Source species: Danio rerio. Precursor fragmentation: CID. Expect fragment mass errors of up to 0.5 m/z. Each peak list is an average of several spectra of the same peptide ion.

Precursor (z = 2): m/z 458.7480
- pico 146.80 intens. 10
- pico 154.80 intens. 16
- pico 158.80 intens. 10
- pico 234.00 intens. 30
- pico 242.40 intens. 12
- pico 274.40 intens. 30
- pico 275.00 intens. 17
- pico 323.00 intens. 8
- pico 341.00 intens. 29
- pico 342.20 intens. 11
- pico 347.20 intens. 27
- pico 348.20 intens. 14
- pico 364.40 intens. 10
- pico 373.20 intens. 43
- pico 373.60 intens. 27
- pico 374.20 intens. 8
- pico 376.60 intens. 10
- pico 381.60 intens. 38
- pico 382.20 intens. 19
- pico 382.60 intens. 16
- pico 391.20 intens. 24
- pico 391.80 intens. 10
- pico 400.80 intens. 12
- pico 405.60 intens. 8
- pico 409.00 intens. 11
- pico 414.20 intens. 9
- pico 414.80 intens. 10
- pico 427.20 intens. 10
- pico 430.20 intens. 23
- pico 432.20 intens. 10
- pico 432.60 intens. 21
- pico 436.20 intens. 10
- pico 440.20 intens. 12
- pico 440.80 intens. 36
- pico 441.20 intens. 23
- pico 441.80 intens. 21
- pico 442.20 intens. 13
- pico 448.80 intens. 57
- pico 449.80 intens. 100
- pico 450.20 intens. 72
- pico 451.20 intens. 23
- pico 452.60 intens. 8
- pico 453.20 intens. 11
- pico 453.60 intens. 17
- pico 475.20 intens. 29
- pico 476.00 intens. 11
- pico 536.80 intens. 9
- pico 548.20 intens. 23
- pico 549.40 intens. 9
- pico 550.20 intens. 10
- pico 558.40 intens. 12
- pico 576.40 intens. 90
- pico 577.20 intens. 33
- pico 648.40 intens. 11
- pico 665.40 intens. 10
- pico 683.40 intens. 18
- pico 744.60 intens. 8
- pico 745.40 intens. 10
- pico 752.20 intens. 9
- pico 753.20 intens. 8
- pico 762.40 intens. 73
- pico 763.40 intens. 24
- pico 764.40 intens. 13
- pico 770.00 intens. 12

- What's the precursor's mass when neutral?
  Applying (m/z − 1.00728) × 2 yields 915.481 Da.

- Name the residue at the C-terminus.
  Lysine, i.e. K.

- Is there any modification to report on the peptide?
  None.

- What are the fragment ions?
  y2 234.00, b3-H2O 323.00, b3 341.00, y3 347.20, y6++ 381.60, p-H2O++ 449.80, y4 475.20, y5 576.40, b6 683.40, y6 762.40, y6 iso1 763.40

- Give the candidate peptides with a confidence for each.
  GPWTQLSK
Match confidence: very strong, 99%

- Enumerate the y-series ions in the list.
  y2, y3, y4, y5 and y6.